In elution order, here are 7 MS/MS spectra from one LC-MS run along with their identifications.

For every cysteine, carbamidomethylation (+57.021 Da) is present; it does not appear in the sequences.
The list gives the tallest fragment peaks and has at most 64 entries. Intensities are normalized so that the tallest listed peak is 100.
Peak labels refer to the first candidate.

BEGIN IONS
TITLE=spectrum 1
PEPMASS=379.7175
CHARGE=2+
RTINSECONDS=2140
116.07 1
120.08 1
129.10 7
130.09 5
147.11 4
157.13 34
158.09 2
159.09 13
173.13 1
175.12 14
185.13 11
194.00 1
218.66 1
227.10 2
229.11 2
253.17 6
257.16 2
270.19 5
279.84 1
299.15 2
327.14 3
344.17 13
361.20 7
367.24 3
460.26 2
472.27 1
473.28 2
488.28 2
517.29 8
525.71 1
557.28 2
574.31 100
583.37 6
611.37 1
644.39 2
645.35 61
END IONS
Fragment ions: 175.12 = y1+; 361.20 = y2+; 460.26 = y3+; 517.29 = y4+; 574.31 = y5+; 645.35 = y6+; 185.13 = b2+; 158.09 = y1-NH3+; 344.17 = y2-NH3+; 557.28 = y5-NH3+; 157.13 = a2+; 159.09 = W immonium
Ranked matches:
  LAGGVWR (almost certain)
Monoisotopic mass: 757.4235 Da | Mass error: -4.0 ppm | Intensity explained: 81% | Protein: Coiled-coil domain-containing protein 8 (CCDC8, Q9H0W5) | Position in protein: 19-25

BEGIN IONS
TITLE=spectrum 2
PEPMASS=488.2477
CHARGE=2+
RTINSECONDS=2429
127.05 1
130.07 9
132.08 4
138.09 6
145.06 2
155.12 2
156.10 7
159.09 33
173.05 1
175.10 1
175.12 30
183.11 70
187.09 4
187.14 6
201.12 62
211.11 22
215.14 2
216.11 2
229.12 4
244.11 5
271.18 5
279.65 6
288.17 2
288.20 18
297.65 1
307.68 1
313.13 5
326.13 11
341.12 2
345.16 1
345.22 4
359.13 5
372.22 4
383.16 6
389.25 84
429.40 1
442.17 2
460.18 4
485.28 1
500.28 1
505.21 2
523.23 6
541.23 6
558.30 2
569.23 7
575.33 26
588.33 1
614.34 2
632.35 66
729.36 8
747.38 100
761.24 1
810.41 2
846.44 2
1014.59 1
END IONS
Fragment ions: 175.12 = y1+; 288.20 = y2+; 389.25 = y3+; 575.33 = y4+; 288.17 = y4++; 632.35 = y5+; 747.38 = y6+; 846.44 = y7+; 229.12 = b2+; 271.18 = y2-NH3+; 372.22 = y3-NH3+; 558.30 = y4-NH3+; 279.65 = y4-NH3++; 614.34 = y5-H2O+; 307.68 = y5-H2O++; 729.36 = y6-H2O+; 211.11 = b2-H2O+; 326.13 = b3-H2O+; 383.16 = b4-H2O+; 569.23 = b5-H2O+; 201.12 = a2+; 145.06 = internal DG-CO; 173.05 = internal DG; 187.14 = internal TL-CO; 215.14 = internal TL; 216.11 = internal GW-CO; 244.11 = internal GW; 345.16 = internal GWT; 359.13 = internal DGW; 460.18 = internal DGWT; 159.09 = W immonium
Ranked matches:
  EVDGWTLR (almost certain)
Monoisotopic mass: 974.4821 Da | Mass error: -1.3 ppm | Intensity explained: 79% | Protein: Kelch-like protein 2 (KLHL2, O95198) | Position in protein: 101-108

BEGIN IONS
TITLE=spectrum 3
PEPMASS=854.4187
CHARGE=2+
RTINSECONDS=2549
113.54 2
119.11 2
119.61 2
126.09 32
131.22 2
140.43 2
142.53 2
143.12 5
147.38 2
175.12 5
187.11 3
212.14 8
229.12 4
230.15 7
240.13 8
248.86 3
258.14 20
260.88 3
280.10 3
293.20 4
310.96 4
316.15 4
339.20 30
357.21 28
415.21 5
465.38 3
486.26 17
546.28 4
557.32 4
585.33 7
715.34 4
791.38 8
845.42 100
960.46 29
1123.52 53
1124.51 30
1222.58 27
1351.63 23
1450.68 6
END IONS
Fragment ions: 175.12 = y1+; 546.28 = y4+; 845.42 = y7+; 1123.52 = y9+; 1222.58 = y10+; 1351.63 = y11+; 1450.68 = y12+; 258.14 = b2+; 357.21 = b3+; 486.26 = b4+; 585.33 = b5+; 960.46 = b8+; 415.21 = y3-NH3+; 240.13 = b2-H2O+; 339.20 = b3-H2O+; 143.12 = a1+; 230.15 = a2+; 187.11 = internal SV; 229.12 = internal VE; 316.15 = internal SVE
Ranked matches:
  (+42.01)-KSVEVYDPTTNAWR (highly likely)
  K(+42.01)SVEVYDPTTNAWR (less likely)
The site of the modification is ambiguous.
Monoisotopic mass: 1706.8264 Da | Mass error: -2.1 ppm | Intensity explained: 76% | Protein: Kelch-like protein 2 (KLHL2, O95198) | Position in protein: 511-524

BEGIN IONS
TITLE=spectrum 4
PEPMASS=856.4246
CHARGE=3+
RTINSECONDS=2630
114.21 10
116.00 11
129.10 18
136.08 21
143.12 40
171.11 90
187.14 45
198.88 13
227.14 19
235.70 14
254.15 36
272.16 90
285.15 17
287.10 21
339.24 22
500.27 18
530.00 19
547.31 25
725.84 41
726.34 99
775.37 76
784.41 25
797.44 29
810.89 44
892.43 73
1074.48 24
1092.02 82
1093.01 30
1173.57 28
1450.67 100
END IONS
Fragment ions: 547.31 = y5+; 797.44 = y7+; 1173.57 = y11+; 1450.67 = y14+; 725.84 = y14++; 775.37 = y15++; 810.89 = y16++; 892.43 = y17++; 1092.02 = y21++; 171.11 = b2+; 272.16 = b3+; 500.27 = b5+; 784.41 = b8+; 129.10 = y1-H2O+; 254.15 = b3-H2O+; 143.12 = a2+; 285.15 = internal GNL; 136.08 = Y immonium
Ranked matches:
  VATLDGNLYAVGGYDSSSHLATVEK (highly likely)
Monoisotopic mass: 2566.2551 Da | Mass error: -1.2 ppm | Intensity explained: 72% | Protein: Kelch-like protein 17 (KLHL17, Q6TDP4) | Position in protein: 478-502

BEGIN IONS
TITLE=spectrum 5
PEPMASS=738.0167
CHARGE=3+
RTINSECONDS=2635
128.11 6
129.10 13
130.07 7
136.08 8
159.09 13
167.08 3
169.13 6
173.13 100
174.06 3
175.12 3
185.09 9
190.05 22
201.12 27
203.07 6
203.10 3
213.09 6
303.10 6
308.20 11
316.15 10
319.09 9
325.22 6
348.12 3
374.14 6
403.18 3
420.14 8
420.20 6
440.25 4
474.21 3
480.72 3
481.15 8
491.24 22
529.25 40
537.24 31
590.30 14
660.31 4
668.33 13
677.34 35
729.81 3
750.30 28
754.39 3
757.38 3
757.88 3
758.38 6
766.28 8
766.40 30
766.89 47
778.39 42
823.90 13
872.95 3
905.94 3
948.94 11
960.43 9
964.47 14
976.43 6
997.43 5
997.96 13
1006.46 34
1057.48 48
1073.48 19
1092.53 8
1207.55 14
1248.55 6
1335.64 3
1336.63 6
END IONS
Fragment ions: 175.12 = y1+; 420.20 = y3+; 491.24 = y4+; 590.30 = y5+; 677.34 = y6+; 778.39 = y7+; 964.47 = y8+; 1092.53 = y9+; 1207.55 = y10+; 1335.64 = y11+; 668.33 = y11++; 823.90 = y14++; 948.94 = y16++; 1006.46 = y17++; 201.12 = b2+; 316.15 = b3+; 403.18 = b4+; 1248.55 = b11+; 474.21 = y4-NH3+; 660.31 = y6-NH3+; 757.38 = y13-H2O++; 757.88 = y13-NH3++; 997.96 = y17-NH3++; 173.13 = a2+; 185.09 = internal DP-CO; 203.07 = internal DS; 213.09 = internal DP; 325.22 = internal PVK; 440.25 = internal DPVK; 481.15 = internal DSYD; 754.39 = internal PVKDQW; 136.08 = Y immonium; 159.09 = W immonium
Ranked matches:
  TVDSYDPVKDQWTSVANMR (almost certain)
Monoisotopic mass: 2211.0266 Da | Mass error: +0.7 ppm | Intensity explained: 54% | Protein: Kelch-like protein 2 (KLHL2, O95198) | Position in protein: 369-387

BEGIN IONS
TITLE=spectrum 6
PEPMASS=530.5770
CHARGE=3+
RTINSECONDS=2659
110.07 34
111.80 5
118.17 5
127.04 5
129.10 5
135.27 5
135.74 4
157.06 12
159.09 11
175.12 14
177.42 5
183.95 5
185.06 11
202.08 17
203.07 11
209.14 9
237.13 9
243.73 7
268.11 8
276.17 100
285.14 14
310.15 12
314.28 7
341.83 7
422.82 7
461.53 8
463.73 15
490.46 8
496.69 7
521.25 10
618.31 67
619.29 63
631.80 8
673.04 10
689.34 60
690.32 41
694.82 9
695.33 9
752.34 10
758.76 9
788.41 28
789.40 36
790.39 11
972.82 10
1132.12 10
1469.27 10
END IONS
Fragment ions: 175.12 = y1+; 276.17 = y2+; 619.29 = y5+; 310.15 = y5++; 690.32 = y6+; 789.40 = y7+; 463.73 = y8++; 694.82 = y11++; 202.08 = b2+; 185.06 = b2-NH3+; 209.14 = internal HV-CO; 237.13 = internal HV; 285.14 = internal FH; 110.07 = H immonium; 159.09 = W immonium; 695.33 = y11++ isotope
Ranked matches:
  SNEWFHVAPMN(+0.98)TR (almost certain)
Monoisotopic mass: 1588.7093 Da | Mass error: -0.1 ppm | Intensity explained: 53% | Protein: Kelch-like protein 2 (KLHL2, O95198) | Position in protein: 424-436

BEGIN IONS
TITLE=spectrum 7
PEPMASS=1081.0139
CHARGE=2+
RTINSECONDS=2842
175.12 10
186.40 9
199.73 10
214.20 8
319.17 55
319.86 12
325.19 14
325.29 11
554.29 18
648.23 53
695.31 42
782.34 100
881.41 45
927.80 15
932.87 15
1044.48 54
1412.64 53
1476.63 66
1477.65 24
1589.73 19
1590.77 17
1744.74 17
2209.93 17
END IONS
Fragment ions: 175.12 = y1+; 319.17 = y3+; 695.31 = y7+; 782.34 = y8+; 881.41 = y9+; 1044.48 = y10+; 1476.63 = y14+; 1589.73 = y15+; 1412.64 = y14-CH4SO+; 554.29 = b7-H2O+
Ranked matches:
  GLAGATTLGDM(+15.99)IYVSGGFDGSR (highly likely)
Monoisotopic mass: 2160.0157 Da | Mass error: -1.2 ppm | Intensity explained: 67% | Protein: Kelch-like protein 12 (KLHL12, Q53G59) | Position in protein: 370-391

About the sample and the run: Sample organism: Homo sapiens. The proteins underwent trypsin digestion. Fragmentation: HCD.